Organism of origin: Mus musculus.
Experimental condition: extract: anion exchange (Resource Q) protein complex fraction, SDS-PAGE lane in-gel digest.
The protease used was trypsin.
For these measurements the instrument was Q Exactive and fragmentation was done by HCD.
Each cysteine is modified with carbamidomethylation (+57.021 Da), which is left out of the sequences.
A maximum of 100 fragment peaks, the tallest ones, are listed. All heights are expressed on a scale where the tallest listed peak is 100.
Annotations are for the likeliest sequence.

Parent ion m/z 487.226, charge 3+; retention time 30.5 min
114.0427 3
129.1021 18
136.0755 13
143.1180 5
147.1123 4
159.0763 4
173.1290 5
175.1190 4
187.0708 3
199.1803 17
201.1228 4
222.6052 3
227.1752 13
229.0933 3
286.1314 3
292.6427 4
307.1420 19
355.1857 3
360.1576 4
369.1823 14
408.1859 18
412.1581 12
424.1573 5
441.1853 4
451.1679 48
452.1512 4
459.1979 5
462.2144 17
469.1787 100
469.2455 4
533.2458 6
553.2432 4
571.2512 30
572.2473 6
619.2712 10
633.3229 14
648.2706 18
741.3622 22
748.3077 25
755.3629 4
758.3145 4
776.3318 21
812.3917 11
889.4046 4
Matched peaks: y1 (147.1123); y2 (307.1420); y3 (408.1859); y4 (571.2512); y4++ (286.1314); y6 (741.3622); y7 (812.3917); b4 (462.2144); b5 (533.2458); b6 (648.2706); b7++ (360.1576); b8 (776.3318); b9 (889.4046); y1-H2O (129.1021); y4-H2O (553.2432); b4-H2O++ (222.6052); b5-CH4SO (469.2455); b8-H2O (758.3145); Y immonium (136.0755)
Ranking: {"RASM[Oxidation]ADAGLYTCK": 0.99}
Modified residues: oxidation on M4
Monoisotopic mass: 1458.6595 Da
Matched intensity: 41%
Cleavages seen: 9 of 12
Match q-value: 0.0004
Residues whose order the peaks leave open: R1-M4